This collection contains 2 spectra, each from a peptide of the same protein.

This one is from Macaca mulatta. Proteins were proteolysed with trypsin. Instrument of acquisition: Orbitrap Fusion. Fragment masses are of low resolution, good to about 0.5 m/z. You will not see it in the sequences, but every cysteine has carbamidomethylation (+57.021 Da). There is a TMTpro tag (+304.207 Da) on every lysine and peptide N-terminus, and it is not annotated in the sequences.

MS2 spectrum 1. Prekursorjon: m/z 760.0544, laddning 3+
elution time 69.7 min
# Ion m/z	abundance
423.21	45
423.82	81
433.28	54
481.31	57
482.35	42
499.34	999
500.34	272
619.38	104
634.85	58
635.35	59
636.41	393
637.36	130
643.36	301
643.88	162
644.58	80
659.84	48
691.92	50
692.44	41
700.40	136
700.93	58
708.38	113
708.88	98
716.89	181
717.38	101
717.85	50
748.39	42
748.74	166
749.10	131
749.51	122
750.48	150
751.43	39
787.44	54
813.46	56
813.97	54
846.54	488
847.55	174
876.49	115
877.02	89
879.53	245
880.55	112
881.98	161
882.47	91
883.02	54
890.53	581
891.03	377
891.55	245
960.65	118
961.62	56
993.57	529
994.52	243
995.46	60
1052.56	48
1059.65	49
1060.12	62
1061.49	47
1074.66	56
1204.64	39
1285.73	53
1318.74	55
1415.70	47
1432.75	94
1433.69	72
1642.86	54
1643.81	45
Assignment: QWMENPNNNPIHPNLR [very high]
Marked peaks:
- 423.82: y7²⁺
- 433.28: b1
- 499.34: y4
- 500.34: y4+i
- 619.38: b2
- 636.41: y5
- 637.36: y5+i
- 643.36: y11²⁺
- 659.84: b8²⁺
- 700.40: y12²⁺
- 716.89: b9²⁺
- 749.51: y6
- 750.48: b3
- 751.43: b3+i
- 846.54: y7
- 847.55: y7+i
- 879.53: b4
- 880.55: b4+i
- 890.53: b12²⁺
- 960.65: y8
- 961.62: y8+i
- 993.57: b5
- 994.52: b5+i
- 1052.56: b15²⁺
- 1074.66: y9
- 1204.64: b7
- 1285.73: y11
- 1318.74: b8
- 1415.70: b9-NH3
- 1432.75: b9
- 1433.69: b9+i
- 1642.86: b11
- 1643.81: b11+i

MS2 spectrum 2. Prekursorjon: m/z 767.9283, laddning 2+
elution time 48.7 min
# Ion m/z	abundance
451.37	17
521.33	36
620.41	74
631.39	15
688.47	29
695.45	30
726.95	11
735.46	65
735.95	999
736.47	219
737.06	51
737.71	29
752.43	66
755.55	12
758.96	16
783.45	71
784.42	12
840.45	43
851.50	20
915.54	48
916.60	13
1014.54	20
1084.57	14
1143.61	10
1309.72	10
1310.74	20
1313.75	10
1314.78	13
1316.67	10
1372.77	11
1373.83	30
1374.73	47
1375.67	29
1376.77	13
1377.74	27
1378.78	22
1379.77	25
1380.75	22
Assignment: SEVYGPM(+15.99)K [very high]
Marked peaks:
- 451.37: y1
- 521.33: b2
- 620.41: b3
- 695.45: y3
- 735.46: y4-NH3
- 752.43: y4
- 783.45: b4
- 784.42: b4+i
- 840.45: b5
- 915.54: y5
- 916.60: y5+i
- 1014.54: y6
- 1084.57: b7

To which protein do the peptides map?
Aminopeptidase (ANPEP, F6VKN1).

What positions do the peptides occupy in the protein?
SEVYGPMK (711-718), QWMENPNNNPIHPNLR (777-792).

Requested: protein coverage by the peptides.
Sequence coverage is 2% (24 of 966 residues).